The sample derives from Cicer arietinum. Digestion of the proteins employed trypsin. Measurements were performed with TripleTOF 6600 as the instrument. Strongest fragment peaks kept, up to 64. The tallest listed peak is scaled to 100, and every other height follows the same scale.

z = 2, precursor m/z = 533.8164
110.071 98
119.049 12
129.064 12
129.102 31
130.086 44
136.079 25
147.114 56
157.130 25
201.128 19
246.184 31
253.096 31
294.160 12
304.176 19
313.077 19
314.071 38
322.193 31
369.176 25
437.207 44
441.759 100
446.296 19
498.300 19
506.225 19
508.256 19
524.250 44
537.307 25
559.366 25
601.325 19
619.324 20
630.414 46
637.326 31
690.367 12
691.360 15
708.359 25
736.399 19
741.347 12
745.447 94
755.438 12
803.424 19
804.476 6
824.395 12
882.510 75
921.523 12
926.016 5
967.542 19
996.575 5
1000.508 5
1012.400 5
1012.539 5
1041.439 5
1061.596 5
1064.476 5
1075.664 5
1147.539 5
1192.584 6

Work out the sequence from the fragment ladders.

The uncharged mass of the precursor at m/z 533.8164 (2+) is 1065.618 Da.

The y ladder begins at 19.018 (water plus a proton) and is read from the C-terminus:
y1 147.114: +128.096 = K
y2 246.184: +99.070 = V
y4 446.296: +200.112 = maybe L/I + S, or T + V; order not shown
y6 630.414: +184.118 = maybe A + L/I; order not shown
y7 745.447: +115.033 = D
y8 882.510: +137.063 = H
Taking the last y ion from MH+ leaves 184.12 = maybe A + L/I; order not shown

The b-ion series, read from the N-terminus, with a start of 1.007 (one proton):
b(n) 322.193: +321.186 = unidentified residues
b(n) 437.207: +115.014 = D
b(n) 508.256: +71.049 = A
b(n) 708.359: +200.103 = maybe L/I + S, or T + V; order not shown
Interval from the last b ion to the full peptide (MH+ less H2O): 340.26 = unidentified residues

Between the cleavages of b 508.256 and y 446.296, by the precursor mass: 113.08 = L/I
Between the cleavages of b 708.359 and y 446.296, by the precursor mass: 87.02 = S
Between the cleavages of b 708.359 and y 246.184, by the precursor mass: 113.09 = L/I

These singly charged ions give only part of the sequence: [184.12]HDALSLVK. L = Leu or Ile.

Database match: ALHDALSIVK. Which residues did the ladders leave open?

AL accounts for the 184.12 gap (calc. 184.121).
Calculated mass 1065.618 Da; observed 1065.618 Da.

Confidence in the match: secure, 99%
Marked peaks: y1 (147.114); y2 (246.184); y4 (446.296); y6 (630.414); y7 (745.447); y8 (882.510); y8^2 (441.759); y9^2 (498.300); b3 (322.193); b4 (437.207); b5 (508.256); b7 (708.359); y1-H2O (129.102); y1-NH3 (130.086); b3-H2O (304.176); b7-H2O (690.367); internal-HD (253.096); imm(H) (110.071)